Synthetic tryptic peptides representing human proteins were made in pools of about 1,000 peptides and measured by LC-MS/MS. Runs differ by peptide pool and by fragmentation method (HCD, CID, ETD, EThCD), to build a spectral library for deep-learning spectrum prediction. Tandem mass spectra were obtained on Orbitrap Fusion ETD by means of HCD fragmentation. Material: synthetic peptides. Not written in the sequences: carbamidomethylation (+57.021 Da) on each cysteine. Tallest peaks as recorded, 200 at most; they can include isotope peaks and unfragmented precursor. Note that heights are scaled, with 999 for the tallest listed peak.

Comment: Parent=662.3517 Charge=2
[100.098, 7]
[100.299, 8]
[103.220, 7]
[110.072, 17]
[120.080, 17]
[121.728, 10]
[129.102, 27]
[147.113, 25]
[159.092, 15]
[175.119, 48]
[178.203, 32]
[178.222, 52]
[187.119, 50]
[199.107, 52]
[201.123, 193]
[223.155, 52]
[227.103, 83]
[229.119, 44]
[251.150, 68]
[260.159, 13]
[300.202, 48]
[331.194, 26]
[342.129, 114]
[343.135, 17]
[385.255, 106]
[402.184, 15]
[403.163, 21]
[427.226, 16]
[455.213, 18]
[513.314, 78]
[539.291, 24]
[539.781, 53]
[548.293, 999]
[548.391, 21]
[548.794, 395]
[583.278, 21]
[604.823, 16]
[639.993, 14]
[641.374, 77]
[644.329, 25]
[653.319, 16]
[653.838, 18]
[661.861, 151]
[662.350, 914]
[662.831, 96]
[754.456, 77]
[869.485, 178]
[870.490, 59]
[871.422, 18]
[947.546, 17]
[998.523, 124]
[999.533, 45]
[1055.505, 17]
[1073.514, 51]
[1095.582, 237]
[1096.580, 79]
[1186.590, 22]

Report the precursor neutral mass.
By the relation M = (m/z − 1.00728) × 2, M is 1322.689 Da.

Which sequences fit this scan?
DLPEDLQQPLR
Confidence: firm, 99%
Alternative assignments: none

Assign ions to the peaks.
  548.293 y9++
  662.350 p++
  548.794 y9++ isotope
  1095.582 y9
  201.123 a2
  869.485 y7
  998.523 y8
  342.129 PED internal
  385.255 y3
  227.103 PE internal
  1096.580 y9 isotope
  513.314 y4
  641.374 y5
  754.456 y6
  870.490 y7 isotope
  539.781 y9-NH3++
  199.107 PE-CO internal
  175.119 y1
  999.533 y8 isotope
  229.119 b2
  539.291 y9-H2O++
  455.213 b4
  653.838 p-NH3++
  343.135 PED internal isotope

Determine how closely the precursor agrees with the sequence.
Theoretical m/z = 662.3488, thus error = +4.4 ppm.